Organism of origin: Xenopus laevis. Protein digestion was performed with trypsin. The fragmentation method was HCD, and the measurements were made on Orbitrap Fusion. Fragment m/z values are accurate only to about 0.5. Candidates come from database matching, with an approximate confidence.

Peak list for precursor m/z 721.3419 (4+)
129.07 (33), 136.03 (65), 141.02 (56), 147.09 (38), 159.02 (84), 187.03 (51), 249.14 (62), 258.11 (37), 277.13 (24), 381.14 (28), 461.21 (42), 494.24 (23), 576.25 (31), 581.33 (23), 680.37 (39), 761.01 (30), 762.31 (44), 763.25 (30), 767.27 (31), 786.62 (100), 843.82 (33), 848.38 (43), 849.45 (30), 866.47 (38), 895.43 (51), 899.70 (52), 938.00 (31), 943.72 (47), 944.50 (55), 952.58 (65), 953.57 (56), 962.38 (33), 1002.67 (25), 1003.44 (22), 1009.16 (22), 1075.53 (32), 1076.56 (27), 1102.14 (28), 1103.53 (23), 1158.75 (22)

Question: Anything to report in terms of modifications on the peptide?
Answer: No reportable modification.

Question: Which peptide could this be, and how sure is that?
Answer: ADSGVHLSVIDDSNEHMLTVWDWQK (high)

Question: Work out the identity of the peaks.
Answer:
y1+: 147.09
y3+: 461.21
y4+: 576.25
y5+: 762.31
y7+: 962.38
y8+: 1075.53
y15++: 952.58
y16++: 1009.16
y18++: 1102.14
y19++: 1158.75
y23+++: 899.70
y24+++: 938.00
b2+: 187.03
b7+: 680.37
b8+: 767.27
b9+: 866.47
y1-H2O+: 129.07
b9-H2O+: 848.38
b19-H2O++: 1002.67
W immonium: 159.02

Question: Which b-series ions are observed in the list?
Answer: b2, b7, b8 and b9.

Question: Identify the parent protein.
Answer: Echinoderm microtubule-associated protein-like 4 (eml4, Q2TAF3), residues 314 to 338 (shared; other genes: 4).